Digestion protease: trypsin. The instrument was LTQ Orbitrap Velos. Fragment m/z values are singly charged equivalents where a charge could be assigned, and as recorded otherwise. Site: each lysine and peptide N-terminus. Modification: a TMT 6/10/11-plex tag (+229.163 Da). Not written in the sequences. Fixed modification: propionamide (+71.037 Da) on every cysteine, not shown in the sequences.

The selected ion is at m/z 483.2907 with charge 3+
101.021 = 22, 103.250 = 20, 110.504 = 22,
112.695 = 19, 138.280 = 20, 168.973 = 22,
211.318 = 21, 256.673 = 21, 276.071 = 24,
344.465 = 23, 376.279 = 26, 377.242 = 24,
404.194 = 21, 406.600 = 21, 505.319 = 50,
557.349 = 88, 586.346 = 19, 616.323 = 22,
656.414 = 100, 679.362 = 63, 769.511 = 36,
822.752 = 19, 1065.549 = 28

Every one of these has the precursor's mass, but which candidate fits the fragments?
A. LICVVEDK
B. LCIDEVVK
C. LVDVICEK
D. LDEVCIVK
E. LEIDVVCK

Choice C, LVDVICEK.

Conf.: 0.98
Interpreted peaks: 656.414 b4; 557.349 b3; 679.362 y3; 505.319 y2; 769.511 b5; 376.279 y1